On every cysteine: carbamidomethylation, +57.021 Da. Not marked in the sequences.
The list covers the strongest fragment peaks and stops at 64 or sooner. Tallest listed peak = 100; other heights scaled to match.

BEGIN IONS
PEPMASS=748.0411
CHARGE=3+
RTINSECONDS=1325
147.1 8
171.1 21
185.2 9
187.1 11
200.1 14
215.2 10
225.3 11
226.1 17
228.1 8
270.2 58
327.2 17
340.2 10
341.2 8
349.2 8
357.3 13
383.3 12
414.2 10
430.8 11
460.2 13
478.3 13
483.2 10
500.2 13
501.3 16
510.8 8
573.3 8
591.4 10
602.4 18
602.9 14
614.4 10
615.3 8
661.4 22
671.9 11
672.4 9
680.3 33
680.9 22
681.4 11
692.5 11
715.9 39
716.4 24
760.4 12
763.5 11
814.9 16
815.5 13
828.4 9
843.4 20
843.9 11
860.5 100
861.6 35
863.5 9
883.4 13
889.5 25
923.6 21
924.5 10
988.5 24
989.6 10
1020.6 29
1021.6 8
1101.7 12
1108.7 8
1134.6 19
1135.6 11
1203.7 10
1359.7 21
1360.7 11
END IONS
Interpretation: GIVLSSGPGDPQNCPATIETTK
Conf.: very high, 99%
Not ruled out: nothing close
Mods: only the fixed ones; Elemental formula: C94H156N26O35S; Precursor error: +3.0 ppm; Backbone bonds with an ion: 14 of 21; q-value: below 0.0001; Protein: Carbamoyl phosphate synthase small chain (carA, A9A4K4); Order not shown by the fragments: G1-I2, S5-G7, P8-D10, P11-Q12
Peak labels: 147.1 = y1, 349.2 = y3, 478.3 = y4, 591.4 = y5, 692.5 = y6, 763.5 = y7, 860.5 = y8, 430.8 = y8²⁺, 1020.6 = y9, 510.8 = y9²⁺, 1134.6 = y10, 1359.7 = y12, 680.3 = y12²⁺, 814.9 = y15²⁺, 171.1 = b2, 270.2 = b3, 383.3 = b4, 614.4 = b7, 1108.7 = b12, 573.3 = y5-H2O, 602.9 = b13-H2O²⁺, 843.4 = y16²⁺ or y8-NH3, 861.6 = y8 M+1, 1021.6 = y9 M+1, 1135.6 = y10 M+1, 1360.7 = y12 M+1

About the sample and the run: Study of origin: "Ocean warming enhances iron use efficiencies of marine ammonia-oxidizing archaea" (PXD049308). Sample species: Nitrosopumilus maritimus SCM1. Sample conditions: strain: SCM1; material: whole cells; medium: trace metal clean medium with 1 mM ammonia. Proteolytic enzyme: trypsin. The peptides were measured on Orbitrap Fusion. Fragment tolerance: 0.5 m/z.